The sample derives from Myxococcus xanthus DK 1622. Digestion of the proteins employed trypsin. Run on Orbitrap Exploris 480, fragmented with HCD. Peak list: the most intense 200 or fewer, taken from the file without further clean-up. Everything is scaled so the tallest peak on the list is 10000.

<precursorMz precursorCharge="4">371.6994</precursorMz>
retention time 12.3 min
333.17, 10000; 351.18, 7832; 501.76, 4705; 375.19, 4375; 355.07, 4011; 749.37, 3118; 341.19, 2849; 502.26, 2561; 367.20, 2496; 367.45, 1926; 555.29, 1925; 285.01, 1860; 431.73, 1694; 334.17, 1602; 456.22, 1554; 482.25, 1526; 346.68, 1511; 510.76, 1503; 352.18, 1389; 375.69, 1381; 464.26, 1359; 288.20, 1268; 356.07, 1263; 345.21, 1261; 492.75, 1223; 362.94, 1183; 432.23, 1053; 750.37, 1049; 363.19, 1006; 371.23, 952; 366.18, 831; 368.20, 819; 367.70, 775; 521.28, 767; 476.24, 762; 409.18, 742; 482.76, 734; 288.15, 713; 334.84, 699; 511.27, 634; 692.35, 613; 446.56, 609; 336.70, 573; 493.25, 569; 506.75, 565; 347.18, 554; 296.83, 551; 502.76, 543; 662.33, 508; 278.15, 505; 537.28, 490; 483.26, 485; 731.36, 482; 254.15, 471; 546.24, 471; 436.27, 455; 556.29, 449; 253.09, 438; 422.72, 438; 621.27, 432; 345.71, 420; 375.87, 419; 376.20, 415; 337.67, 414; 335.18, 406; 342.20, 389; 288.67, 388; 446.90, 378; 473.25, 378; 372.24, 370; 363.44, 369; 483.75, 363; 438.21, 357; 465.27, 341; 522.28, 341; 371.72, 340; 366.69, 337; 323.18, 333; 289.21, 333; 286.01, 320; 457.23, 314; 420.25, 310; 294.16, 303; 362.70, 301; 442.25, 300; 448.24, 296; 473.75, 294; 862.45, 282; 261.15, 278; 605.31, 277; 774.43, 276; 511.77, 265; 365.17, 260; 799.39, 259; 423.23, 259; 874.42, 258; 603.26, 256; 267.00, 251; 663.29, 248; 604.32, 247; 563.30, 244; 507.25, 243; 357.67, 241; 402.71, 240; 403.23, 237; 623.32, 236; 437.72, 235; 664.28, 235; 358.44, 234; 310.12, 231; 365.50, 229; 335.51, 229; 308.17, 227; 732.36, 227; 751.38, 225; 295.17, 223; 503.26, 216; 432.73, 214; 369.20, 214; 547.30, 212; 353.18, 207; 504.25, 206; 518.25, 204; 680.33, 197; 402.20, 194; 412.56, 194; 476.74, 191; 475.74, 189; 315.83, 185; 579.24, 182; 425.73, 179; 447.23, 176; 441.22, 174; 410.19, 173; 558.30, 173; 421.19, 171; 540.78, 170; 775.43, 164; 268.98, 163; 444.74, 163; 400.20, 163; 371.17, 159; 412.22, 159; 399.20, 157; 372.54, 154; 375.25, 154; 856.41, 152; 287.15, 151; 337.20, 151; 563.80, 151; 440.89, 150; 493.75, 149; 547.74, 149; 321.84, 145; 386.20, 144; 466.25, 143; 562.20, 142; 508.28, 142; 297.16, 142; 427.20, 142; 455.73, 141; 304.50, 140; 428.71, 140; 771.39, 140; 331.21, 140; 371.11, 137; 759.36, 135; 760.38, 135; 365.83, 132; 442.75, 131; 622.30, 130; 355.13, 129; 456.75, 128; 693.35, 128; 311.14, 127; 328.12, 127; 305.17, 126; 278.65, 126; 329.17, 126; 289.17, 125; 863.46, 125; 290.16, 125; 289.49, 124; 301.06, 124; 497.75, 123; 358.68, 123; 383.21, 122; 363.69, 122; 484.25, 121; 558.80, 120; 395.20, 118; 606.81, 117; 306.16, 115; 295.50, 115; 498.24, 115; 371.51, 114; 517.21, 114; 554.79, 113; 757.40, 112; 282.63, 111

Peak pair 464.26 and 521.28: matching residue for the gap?
A residue mass of 57.02, that of glycine (G), matches the observed gap of 57.02.

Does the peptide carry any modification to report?
None to report.

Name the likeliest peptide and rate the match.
{"HVNIGTIGHVDHGK": "firm"}

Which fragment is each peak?
253.09 -> int. DH | 261.15 -> b5²⁺ | 278.15 -> y5²⁺ | 278.65 -> y5²⁺+i | 294.16 -> int. GHV | 308.17 -> int. IGH | 310.12 -> int. DHG | 321.84 -> y9³⁺ | 323.18 -> a3 | 333.17 -> b3-H2O | 334.17 -> b3-H2O+i | 335.18 -> b3-H2O+2i | 337.67 -> y6-H2O²⁺ | 341.19 -> y3 | 342.20 -> y3+i | 346.68 -> y6²⁺ | 347.18 -> y6²⁺+i | 351.18 -> b3 | 352.18 -> b3+i | 366.18 -> y7-H2O²⁺ | 366.69 -> y7-H2O²⁺+i | 367.20 -> prec-H2O⁴⁺ | 367.45 -> prec-H2O⁴⁺+i | 367.70 -> prec-H2O⁴⁺+2i | 375.19 -> y7²⁺ | 375.69 -> y7²⁺+i | 409.18 -> int. GHVD | 410.19 -> int. GHVD+i | 422.72 -> y8-H2O²⁺ | 423.23 -> y8-H2O²⁺+i | 431.73 -> y8²⁺ | 432.23 -> y8²⁺+i | 432.73 -> y8²⁺+2i | 436.27 -> a4 | 438.21 -> y4-H2O | 446.56 -> b13³⁺ | 446.90 -> b13³⁺+i | 447.23 -> b13³⁺+2i | 456.22 -> y4 | 457.23 -> y4+i | 464.26 -> b4 | 465.27 -> b4+i | 473.25 -> y9-H2O²⁺ | 473.75 -> y9-H2O²⁺+i | 482.25 -> y9²⁺ | 482.76 -> y9²⁺+i | 501.76 -> y10-H2O²⁺ | 502.26 -> y10-H2O²⁺+i | 502.76 -> y10-H2O²⁺+2i | 503.26 -> y10-H2O²⁺+3i | 504.25 -> b5-NH3 | 510.76 -> y10²⁺ | 511.27 -> y10²⁺+i | 511.77 -> y10²⁺+2i | 521.28 -> b5 | 537.28 -> y5-H2O | 555.29 -> y5 | 556.29 -> y5+i | 558.30 -> y11-H2O²⁺ | 558.80 -> y11-H2O²⁺+i | 563.30 -> b11-H2O²⁺ | 563.80 -> b11-H2O²⁺+i | 604.32 -> b6-H2O | 605.31 -> b6-NH3 | 692.35 -> y6 | 693.35 -> y6+i | 731.36 -> y7-H2O | 732.36 -> y7-H2O+i | 749.37 -> y7 | 750.37 -> y7+i | 751.38 -> y7+2i | 774.43 -> b8-H2O | 775.43 -> b8-H2O+i | 862.45 -> y8 | 863.46 -> y8+i

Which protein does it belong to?
Elongation factor Tu 2 (tuf2, Q1D776), residues 12 to 25; it is shared, with other genes numbering 1.